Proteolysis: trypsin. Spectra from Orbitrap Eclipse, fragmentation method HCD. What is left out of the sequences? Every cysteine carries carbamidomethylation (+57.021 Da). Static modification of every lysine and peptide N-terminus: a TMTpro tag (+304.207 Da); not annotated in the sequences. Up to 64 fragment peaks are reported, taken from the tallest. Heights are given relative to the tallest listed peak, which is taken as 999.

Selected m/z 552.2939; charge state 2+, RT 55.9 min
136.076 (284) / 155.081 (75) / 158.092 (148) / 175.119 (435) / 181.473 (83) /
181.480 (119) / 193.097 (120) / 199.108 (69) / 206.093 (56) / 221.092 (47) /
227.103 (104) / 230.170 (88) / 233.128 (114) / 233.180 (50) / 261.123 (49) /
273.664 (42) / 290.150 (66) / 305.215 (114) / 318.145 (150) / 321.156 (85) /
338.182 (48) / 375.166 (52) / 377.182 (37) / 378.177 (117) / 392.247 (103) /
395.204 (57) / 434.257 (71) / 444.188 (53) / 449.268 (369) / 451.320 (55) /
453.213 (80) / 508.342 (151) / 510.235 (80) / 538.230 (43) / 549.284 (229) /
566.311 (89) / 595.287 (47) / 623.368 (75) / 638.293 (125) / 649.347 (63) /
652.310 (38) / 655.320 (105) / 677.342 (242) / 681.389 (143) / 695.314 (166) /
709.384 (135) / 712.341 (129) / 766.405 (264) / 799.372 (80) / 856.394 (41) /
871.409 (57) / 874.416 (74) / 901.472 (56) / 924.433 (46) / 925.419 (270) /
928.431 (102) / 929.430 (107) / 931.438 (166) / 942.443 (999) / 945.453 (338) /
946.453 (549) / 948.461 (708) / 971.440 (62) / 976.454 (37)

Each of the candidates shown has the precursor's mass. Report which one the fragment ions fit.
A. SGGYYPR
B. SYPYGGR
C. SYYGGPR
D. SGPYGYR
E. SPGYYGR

Select D (SGPYGYR). b and y ions matched to peaks: 5 for A, 4 for B, 4 for C, 9 for D and 5 for E.

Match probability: 99%
Peak annotations: 136.076 = immonium Y | 158.092 = y1-17 | 175.119 = y1 | 305.215 = tag ion | 318.145 = internal GPY | 321.156 = y2-17 | 338.182 = y2 | 375.166 = internal GPYG | 378.177 = y3-17 | 392.247 = b1 | 395.204 = y3 | 449.268 = b2 | 638.293 = y5-17 | 655.320 = y5 | 681.389 = a4 | 695.314 = y6-17 | 709.384 = b4 | 712.341 = y6 | 766.405 = b5